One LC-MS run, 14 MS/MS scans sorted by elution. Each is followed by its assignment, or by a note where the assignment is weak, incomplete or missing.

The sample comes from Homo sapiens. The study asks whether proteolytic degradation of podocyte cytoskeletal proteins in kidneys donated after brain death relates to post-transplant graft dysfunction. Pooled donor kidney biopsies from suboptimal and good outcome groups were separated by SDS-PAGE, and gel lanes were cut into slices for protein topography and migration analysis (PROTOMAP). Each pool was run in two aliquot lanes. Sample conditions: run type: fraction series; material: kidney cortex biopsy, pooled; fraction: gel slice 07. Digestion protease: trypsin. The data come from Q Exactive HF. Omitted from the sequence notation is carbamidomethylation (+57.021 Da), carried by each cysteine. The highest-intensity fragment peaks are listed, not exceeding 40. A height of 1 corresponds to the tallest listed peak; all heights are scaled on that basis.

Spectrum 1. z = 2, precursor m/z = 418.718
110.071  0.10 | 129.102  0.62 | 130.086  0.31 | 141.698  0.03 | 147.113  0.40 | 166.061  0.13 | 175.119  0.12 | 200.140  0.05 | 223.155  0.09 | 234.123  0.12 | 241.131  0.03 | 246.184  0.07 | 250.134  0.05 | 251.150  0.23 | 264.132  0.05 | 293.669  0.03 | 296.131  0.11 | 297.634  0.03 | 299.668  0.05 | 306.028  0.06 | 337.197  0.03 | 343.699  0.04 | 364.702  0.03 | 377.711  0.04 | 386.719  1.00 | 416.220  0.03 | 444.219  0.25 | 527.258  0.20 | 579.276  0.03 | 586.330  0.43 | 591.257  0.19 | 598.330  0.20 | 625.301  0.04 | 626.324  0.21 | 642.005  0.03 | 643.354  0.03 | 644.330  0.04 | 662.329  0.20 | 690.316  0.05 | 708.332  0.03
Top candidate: TRGEM[Oxidation]VK (confidence 95%)
Ions assigned:
110.071  0.10 [none] | 129.102  0.62 [y1-H2O] | 130.086  0.31 [y1-NH3] | 141.698  0.03 [none] | 147.113  0.40 [y1] | 166.061  0.13 [none] | 175.119  0.12 [none] | 200.140  0.05 [none] | 223.155  0.09 [none] | 234.123  0.12 [none] | 241.131  0.03 [b2-NH3] | 246.184  0.07 [y2] | 250.134  0.05 [none] | 251.150  0.23 [none] | 264.132  0.05 [none] | 293.669  0.03 [none] | 296.131  0.11 [b5(2+)] | 297.634  0.03 [none] | 299.668  0.05 [none] | 306.028  0.06 [none] | 337.197  0.03 [none] | 343.699  0.04 [none] | 364.702  0.03 [none] | 377.711  0.04 [none] | 386.719  1.00 [parent-CH4SO(2+)] | 416.220  0.03 [none] | 444.219  0.25 [b4] | 527.258  0.20 [b5-CH4SO] | 579.276  0.03 [y5] | 586.330  0.43 [none] | 591.257  0.19 [b5] | 598.330  0.20 [none] | 625.301  0.04 [none] | 626.324  0.21 [b6-CH4SO] | 642.005  0.03 [none] | 643.354  0.03 [none] | 644.330  0.04 [none] | 662.329  0.20 [a6] | 690.316  0.05 [b6] | 708.332  0.03 [none]

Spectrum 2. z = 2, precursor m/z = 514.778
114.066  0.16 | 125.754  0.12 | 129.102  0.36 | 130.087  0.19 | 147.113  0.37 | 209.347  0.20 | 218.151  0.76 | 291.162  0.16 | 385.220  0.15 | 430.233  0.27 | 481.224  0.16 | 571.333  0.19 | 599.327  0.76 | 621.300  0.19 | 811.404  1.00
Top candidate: RAAATQPDAK (confidence 90%)
Ions assigned:
114.066  0.16 [none] | 125.754  0.12 [none] | 129.102  0.36 [y1-H2O] | 130.087  0.19 [y1-NH3] | 147.113  0.37 [y1] | 209.347  0.20 [none] | 218.151  0.76 [y2] | 291.162  0.16 [b6-H2O(2+)] | 385.220  0.15 [none] | 430.233  0.27 [y4] | 481.224  0.16 [none] | 571.333  0.19 [a6] | 599.327  0.76 [b6] | 621.300  0.19 [none] | 811.404  1.00 [b8]

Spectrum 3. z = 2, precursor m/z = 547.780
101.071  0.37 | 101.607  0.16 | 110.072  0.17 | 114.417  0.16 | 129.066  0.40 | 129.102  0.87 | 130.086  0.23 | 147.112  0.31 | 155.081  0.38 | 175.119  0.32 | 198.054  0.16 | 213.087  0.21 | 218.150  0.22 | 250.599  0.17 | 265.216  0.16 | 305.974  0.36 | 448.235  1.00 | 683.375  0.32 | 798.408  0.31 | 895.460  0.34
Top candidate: GAAPDSHQLAK (confidence 90%)
Ions assigned:
101.071  0.37 [a2] | 101.607  0.16 [none] | 110.072  0.17 [imm H] | 114.417  0.16 [none] | 129.066  0.40 [b2] | 129.102  0.87 [y1-H2O] | 130.086  0.23 [y1-NH3] | 147.112  0.31 [y1] | 155.081  0.38 [none] | 175.119  0.32 [none] | 198.054  0.16 [none] | 213.087  0.21 [int. PD] | 218.150  0.22 [y2] | 250.599  0.17 [none] | 265.216  0.16 [none] | 305.974  0.36 [none] | 448.235  1.00 [y8(2+)] | 683.375  0.32 [y6] | 798.408  0.31 [y7] | 895.460  0.34 [y8]

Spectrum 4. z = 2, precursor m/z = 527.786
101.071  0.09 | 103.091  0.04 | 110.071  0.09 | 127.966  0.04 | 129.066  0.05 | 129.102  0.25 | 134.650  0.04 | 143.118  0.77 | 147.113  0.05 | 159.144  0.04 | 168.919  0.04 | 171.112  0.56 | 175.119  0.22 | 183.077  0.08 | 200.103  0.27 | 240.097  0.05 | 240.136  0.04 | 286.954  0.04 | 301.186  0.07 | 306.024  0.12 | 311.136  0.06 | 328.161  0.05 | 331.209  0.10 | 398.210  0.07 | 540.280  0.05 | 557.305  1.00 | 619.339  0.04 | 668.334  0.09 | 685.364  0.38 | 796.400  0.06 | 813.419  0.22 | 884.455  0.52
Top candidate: AVAQQPEGVR (confidence 99%)
Ions assigned:
101.071  0.09 [imm Q] | 103.091  0.04 [none] | 110.071  0.09 [none] | 127.966  0.04 [none] | 129.066  0.05 [none] | 129.102  0.25 [none] | 134.650  0.04 [none] | 143.118  0.77 [a2] | 147.113  0.05 [none] | 159.144  0.04 [none] | 168.919  0.04 [none] | 171.112  0.56 [b2] | 175.119  0.22 [y1] | 183.077  0.08 [none] | 200.103  0.27 [int. AQ] | 240.097  0.05 [none] | 240.136  0.04 [none] | 286.954  0.04 [none] | 301.186  0.07 [none] | 306.024  0.12 [none] | 311.136  0.06 [none] | 328.161  0.05 [int. AQQ] | 331.209  0.10 [y3] | 398.210  0.07 [y7-H2O(2+)] | 540.280  0.05 [y5-NH3] | 557.305  1.00 [y5] | 619.339  0.04 [none] | 668.334  0.09 [y6-NH3] | 685.364  0.38 [y6] | 796.400  0.06 [y7-NH3] | 813.419  0.22 [y7] | 884.455  0.52 [y8]

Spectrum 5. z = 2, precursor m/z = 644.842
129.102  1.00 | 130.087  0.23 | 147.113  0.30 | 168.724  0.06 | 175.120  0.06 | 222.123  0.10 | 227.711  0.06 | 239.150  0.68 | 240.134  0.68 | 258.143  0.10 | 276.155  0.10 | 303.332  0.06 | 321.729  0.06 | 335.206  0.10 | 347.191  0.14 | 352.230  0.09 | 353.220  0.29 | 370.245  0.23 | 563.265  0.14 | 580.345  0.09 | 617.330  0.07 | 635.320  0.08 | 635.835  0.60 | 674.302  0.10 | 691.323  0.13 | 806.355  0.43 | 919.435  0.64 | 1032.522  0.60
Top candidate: QKILDQSEAEK (confidence 99%)
Ions assigned:
129.102  1.00 [y1-H2O] | 130.087  0.23 [y1-NH3] | 147.113  0.30 [y1] | 168.724  0.06 [none] | 175.120  0.06 [none] | 222.123  0.10 [none] | 227.711  0.06 [none] | 239.150  0.68 [b2-H2O] | 240.134  0.68 [b2-NH3] | 258.143  0.10 [y2-H2O] | 276.155  0.10 [y2] | 303.332  0.06 [none] | 321.729  0.06 [none] | 335.206  0.10 [none] | 347.191  0.14 [y3] | 352.230  0.09 [b3-H2O] | 353.220  0.29 [b3-NH3] | 370.245  0.23 [b3] | 563.265  0.14 [y5] | 580.345  0.09 [b5-H2O] | 617.330  0.07 [none] | 635.320  0.08 [none] | 635.835  0.60 [parent-H2O(2+)] | 674.302  0.10 [y6-NH3] | 691.323  0.13 [y6] | 806.355  0.43 [y7] | 919.435  0.64 [y8] | 1032.522  0.60 [y9]

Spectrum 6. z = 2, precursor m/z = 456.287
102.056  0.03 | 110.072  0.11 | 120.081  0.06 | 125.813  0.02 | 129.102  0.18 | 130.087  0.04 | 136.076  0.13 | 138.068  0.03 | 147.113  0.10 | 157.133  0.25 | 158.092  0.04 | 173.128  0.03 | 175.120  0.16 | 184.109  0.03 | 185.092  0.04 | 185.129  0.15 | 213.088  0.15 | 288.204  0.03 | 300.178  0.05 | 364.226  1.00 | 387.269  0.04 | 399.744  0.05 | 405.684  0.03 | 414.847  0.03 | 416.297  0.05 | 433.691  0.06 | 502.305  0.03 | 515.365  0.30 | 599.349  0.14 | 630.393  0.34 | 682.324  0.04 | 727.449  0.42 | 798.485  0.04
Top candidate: IAPDVLRK (confidence 99%)
Ions assigned:
102.056  0.03 [none] | 110.072  0.11 [none] | 120.081  0.06 [none] | 125.813  0.02 [none] | 129.102  0.18 [y1-H2O] | 130.087  0.04 [y1-NH3] | 136.076  0.13 [none] | 138.068  0.03 [none] | 147.113  0.10 [y1] | 157.133  0.25 [a2] | 158.092  0.04 [none] | 173.128  0.03 [none] | 175.120  0.16 [none] | 184.109  0.03 [none] | 185.092  0.04 [int. PD-CO] | 185.129  0.15 [b2] | 213.088  0.15 [int. PD] | 288.204  0.03 [none] | 300.178  0.05 [none] | 364.226  1.00 [y6(2+)] | 387.269  0.04 [none] | 399.744  0.05 [y7(2+)] | 405.684  0.03 [none] | 414.847  0.03 [none] | 416.297  0.05 [y3] | 433.691  0.06 [none] | 502.305  0.03 [none] | 515.365  0.30 [y4] | 599.349  0.14 [none] | 630.393  0.34 [y5] | 682.324  0.04 [none] | 727.449  0.42 [y6] | 798.485  0.04 [y7]

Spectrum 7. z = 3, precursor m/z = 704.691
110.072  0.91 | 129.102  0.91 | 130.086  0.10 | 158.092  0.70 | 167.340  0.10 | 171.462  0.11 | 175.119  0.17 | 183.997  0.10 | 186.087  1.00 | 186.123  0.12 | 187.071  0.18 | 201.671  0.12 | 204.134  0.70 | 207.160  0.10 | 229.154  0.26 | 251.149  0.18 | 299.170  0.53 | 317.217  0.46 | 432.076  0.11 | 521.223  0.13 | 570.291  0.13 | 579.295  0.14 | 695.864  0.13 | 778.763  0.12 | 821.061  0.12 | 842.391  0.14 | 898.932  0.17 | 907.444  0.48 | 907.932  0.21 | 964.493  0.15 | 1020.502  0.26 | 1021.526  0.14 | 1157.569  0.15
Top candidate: NAIAKDNDIHSEVSTAELGK (confidence 90%)
Ions assigned:
110.072  0.91 [imm H] | 129.102  0.91 [y1-H2O] | 130.086  0.10 [y1-NH3] | 158.092  0.70 [a2] | 167.340  0.10 [none] | 171.462  0.11 [none] | 175.119  0.17 [none] | 183.997  0.10 [none] | 186.087  1.00 [b2] | 186.123  0.12 [y2-H2O] | 187.071  0.18 [none] | 201.671  0.12 [none] | 204.134  0.70 [y2] | 207.160  0.10 [none] | 229.154  0.26 [none] | 251.149  0.18 [int. IH] | 299.170  0.53 [b3] | 317.217  0.46 [y3] | 432.076  0.11 [none] | 521.223  0.13 [none] | 570.291  0.13 [y11-H2O(2+)] | 579.295  0.14 [y11(2+)] | 695.864  0.13 [none] | 778.763  0.12 [none] | 821.061  0.12 [none] | 842.391  0.14 [b8] | 898.932  0.17 [y17-NH3(2+)] | 907.444  0.48 [y17(2+)] | 907.932  0.21 [none] | 964.493  0.15 [none] | 1020.502  0.26 [y10] | 1021.526  0.14 [none] | 1157.569  0.15 [y11]

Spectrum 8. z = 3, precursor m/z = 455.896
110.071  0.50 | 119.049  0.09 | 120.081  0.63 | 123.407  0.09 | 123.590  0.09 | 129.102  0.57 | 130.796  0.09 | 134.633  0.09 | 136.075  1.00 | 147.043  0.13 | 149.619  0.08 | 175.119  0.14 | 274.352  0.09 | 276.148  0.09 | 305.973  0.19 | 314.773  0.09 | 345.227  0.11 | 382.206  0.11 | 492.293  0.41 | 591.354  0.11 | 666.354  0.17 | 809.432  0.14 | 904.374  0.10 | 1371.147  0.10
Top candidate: YQQHSMVFLGR (confidence 99%)
Ions assigned:
110.071  0.50 [imm H] | 119.049  0.09 [none] | 120.081  0.63 [imm F] | 123.407  0.09 [none] | 123.590  0.09 [none] | 129.102  0.57 [none] | 130.796  0.09 [none] | 134.633  0.09 [none] | 136.075  1.00 [imm Y] | 147.043  0.13 [none] | 149.619  0.08 [none] | 175.119  0.14 [y1] | 274.352  0.09 [none] | 276.148  0.09 [none] | 305.973  0.19 [none] | 314.773  0.09 [none] | 345.227  0.11 [y3] | 382.206  0.11 [none] | 492.293  0.41 [y4] | 591.354  0.11 [y5] | 666.354  0.17 [none] | 809.432  0.14 [y7] | 904.374  0.10 [none] | 1371.147  0.10 [none]

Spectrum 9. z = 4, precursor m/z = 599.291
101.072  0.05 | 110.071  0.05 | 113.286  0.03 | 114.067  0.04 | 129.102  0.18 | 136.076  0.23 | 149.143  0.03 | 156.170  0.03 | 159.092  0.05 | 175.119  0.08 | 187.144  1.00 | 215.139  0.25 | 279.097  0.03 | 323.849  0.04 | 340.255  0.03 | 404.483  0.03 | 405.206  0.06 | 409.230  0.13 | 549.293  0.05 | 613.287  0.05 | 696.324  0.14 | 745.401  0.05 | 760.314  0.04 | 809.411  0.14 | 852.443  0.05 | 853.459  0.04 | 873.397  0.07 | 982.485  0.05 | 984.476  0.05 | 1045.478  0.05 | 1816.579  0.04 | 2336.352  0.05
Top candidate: TIIDKSSENGVDYVIM[Oxidation]GM[Oxidation]PHR (confidence 90%)
Ions assigned:
101.072  0.05 [none] | 110.071  0.05 [imm H] | 113.286  0.03 [none] | 114.067  0.04 [none] | 129.102  0.18 [none] | 136.076  0.23 [imm Y] | 149.143  0.03 [none] | 156.170  0.03 [none] | 159.092  0.05 [none] | 175.119  0.08 [y1] | 187.144  1.00 [a2] | 215.139  0.25 [b2] | 279.097  0.03 [int. DY] | 323.849  0.04 [none] | 340.255  0.03 [none] | 404.483  0.03 [none] | 405.206  0.06 [none] | 409.230  0.13 [y3] | 549.293  0.05 [y5-CH4SO] | 613.287  0.05 [y5] | 696.324  0.14 [y6-CH4SO] | 745.401  0.05 [b7] | 760.314  0.04 [y6] | 809.411  0.14 [b15-NH3(2+)] | 852.443  0.05 [none] | 853.459  0.04 [none] | 873.397  0.07 [y7] | 982.485  0.05 [none] | 984.476  0.05 [b18-H2O(2+)] | 1045.478  0.05 [none] | 1816.579  0.04 [none] | 2336.352  0.05 [none]

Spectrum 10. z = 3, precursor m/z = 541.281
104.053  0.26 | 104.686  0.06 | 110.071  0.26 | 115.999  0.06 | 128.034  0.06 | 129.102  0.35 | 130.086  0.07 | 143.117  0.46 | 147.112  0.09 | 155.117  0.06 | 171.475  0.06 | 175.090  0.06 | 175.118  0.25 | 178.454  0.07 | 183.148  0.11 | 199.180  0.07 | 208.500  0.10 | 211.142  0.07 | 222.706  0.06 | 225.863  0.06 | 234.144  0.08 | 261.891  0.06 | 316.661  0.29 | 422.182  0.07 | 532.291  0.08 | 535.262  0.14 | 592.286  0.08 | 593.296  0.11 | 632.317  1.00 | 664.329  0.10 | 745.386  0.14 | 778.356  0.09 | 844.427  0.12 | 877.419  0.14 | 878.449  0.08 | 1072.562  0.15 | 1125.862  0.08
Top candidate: GLQNHPMVLPICSR (confidence 99%)
Ions assigned:
104.053  0.26 [imm M] | 104.686  0.06 [none] | 110.071  0.26 [imm H] | 115.999  0.06 [none] | 128.034  0.06 [none] | 129.102  0.35 [none] | 130.086  0.07 [none] | 143.117  0.46 [a2] | 147.112  0.09 [none] | 155.117  0.06 [none] | 171.475  0.06 [none] | 175.090  0.06 [none] | 175.118  0.25 [y1] | 178.454  0.07 [none] | 183.148  0.11 [int. LP-CO] | 199.180  0.07 [none] | 208.500  0.10 [none] | 211.142  0.07 [int. LP] | 222.706  0.06 [none] | 225.863  0.06 [none] | 234.144  0.08 [none] | 261.891  0.06 [none] | 316.661  0.29 [y5(2+)] | 422.182  0.07 [y3] | 532.291  0.08 [none] | 535.262  0.14 [y4] | 592.286  0.08 [none] | 593.296  0.11 [none] | 632.317  1.00 [y5] | 664.329  0.10 [none] | 745.386  0.14 [none] | 778.356  0.09 [b7] | 844.427  0.12 [none] | 877.419  0.14 [b8] | 878.449  0.08 [none] | 1072.562  0.15 [y9] | 1125.862  0.08 [none]

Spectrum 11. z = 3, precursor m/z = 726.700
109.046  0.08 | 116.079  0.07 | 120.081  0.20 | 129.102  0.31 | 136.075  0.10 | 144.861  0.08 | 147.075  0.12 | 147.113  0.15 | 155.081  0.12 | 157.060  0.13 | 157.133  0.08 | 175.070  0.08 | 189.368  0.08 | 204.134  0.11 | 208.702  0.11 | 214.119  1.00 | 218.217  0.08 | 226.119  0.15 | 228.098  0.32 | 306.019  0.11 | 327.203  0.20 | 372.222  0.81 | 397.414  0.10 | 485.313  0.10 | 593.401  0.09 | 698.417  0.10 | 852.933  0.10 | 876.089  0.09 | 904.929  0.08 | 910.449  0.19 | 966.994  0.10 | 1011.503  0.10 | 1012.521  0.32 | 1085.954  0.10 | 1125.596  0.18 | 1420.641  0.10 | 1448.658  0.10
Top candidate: SSALDMENFRTEVNVLPGAK (confidence 90%)
Ions assigned:
109.046  0.08 [none] | 116.079  0.07 [none] | 120.081  0.20 [imm F] | 129.102  0.31 [y1-H2O] | 136.075  0.10 [none] | 144.861  0.08 [none] | 147.075  0.12 [a2] | 147.113  0.15 [y1] | 155.081  0.12 [none] | 157.060  0.13 [b2-H2O] | 157.133  0.08 [none] | 175.070  0.08 [b2] | 189.368  0.08 [none] | 204.134  0.11 [none] | 208.702  0.11 [none] | 214.119  1.00 [none] | 218.217  0.08 [none] | 226.119  0.15 [int. PGA] | 228.098  0.32 [b3-H2O] | 306.019  0.11 [none] | 327.203  0.20 [int. NVL] | 372.222  0.81 [y4] | 397.414  0.10 [none] | 485.313  0.10 [y5] | 593.401  0.09 [none] | 698.417  0.10 [y7] | 852.933  0.10 [y15(2+)] | 876.089  0.09 [none] | 904.929  0.08 [none] | 910.449  0.19 [y16(2+)] | 966.994  0.10 [y17(2+)] | 1011.503  0.10 [none] | 1012.521  0.32 [none] | 1085.954  0.10 [none] | 1125.596  0.18 [none] | 1420.641  0.10 [none] | 1448.658  0.10 [none]

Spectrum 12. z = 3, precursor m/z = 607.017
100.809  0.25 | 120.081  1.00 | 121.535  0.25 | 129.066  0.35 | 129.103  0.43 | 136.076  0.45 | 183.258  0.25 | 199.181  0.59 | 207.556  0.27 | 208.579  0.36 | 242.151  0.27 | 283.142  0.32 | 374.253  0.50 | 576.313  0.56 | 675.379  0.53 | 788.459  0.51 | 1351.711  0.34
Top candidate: ILQIAESYLIVSDKAR (confidence 90%)
Ions assigned:
100.809  0.25 [none] | 120.081  1.00 [none] | 121.535  0.25 [none] | 129.066  0.35 [none] | 129.103  0.43 [none] | 136.076  0.45 [imm Y] | 183.258  0.25 [none] | 199.181  0.59 [a2] | 207.556  0.27 [none] | 208.579  0.36 [none] | 242.151  0.27 [int. LQ] | 283.142  0.32 [none] | 374.253  0.50 [y3] | 576.313  0.56 [y5] | 675.379  0.53 [y6] | 788.459  0.51 [y7] | 1351.711  0.34 [y12]

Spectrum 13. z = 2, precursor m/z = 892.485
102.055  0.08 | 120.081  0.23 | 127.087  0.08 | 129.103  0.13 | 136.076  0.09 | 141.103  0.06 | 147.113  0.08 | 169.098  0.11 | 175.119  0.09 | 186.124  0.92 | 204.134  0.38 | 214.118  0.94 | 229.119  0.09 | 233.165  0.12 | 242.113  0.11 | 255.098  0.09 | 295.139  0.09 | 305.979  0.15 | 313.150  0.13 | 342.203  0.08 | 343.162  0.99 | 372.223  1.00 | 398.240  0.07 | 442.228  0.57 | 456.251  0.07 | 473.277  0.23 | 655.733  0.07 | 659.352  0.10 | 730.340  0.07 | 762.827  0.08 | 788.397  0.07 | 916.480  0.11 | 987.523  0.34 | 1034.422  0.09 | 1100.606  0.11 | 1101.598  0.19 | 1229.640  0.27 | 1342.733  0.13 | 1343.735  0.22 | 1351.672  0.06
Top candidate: NVEVIELAKEWTPAGK (confidence 99%)
Ions assigned:
102.055  0.08 [imm E] | 120.081  0.23 [none] | 127.087  0.08 [none] | 129.103  0.13 [y1-H2O] | 136.076  0.09 [none] | 141.103  0.06 [int. PA-CO] | 147.113  0.08 [y1] | 169.098  0.11 [int. PA] | 175.119  0.09 [none] | 186.124  0.92 [a2] | 204.134  0.38 [y2] | 214.118  0.94 [b2] | 229.119  0.09 [int. VE] | 233.165  0.12 [none] | 242.113  0.11 [none] | 255.098  0.09 [none] | 295.139  0.09 [none] | 305.979  0.15 [none] | 313.150  0.13 [none] | 342.203  0.08 [int. EVI] | 343.162  0.99 [b3] | 372.223  1.00 [y4] | 398.240  0.07 [none] | 442.228  0.57 [b4] | 456.251  0.07 [y5-NH3] | 473.277  0.23 [y5] | 655.733  0.07 [none] | 659.352  0.10 [y6] | 730.340  0.07 [none] | 762.827  0.08 [none] | 788.397  0.07 [y7] | 916.480  0.11 [y8] | 987.523  0.34 [y9] | 1034.422  0.09 [none] | 1100.606  0.11 [y10] | 1101.598  0.19 [none] | 1229.640  0.27 [y11] | 1342.733  0.13 [y12] | 1343.735  0.22 [none] | 1351.672  0.06 [none]

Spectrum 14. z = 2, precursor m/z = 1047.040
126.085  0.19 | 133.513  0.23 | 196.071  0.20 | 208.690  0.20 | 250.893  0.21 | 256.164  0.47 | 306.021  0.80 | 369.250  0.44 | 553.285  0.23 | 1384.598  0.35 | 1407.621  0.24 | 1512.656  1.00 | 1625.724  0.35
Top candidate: GVVIVLGAGDTAFDCATSALR (confidence 60%)
Ions assigned:
126.085  0.19 [none] | 133.513  0.23 [none] | 196.071  0.20 [none] | 208.690  0.20 [none] | 250.893  0.21 [none] | 256.164  0.47 [b3] | 306.021  0.80 [none] | 369.250  0.44 [b4] | 553.285  0.23 [none] | 1384.598  0.35 [y13] | 1407.621  0.24 [none] | 1512.656  1.00 [y15] | 1625.724  0.35 [none]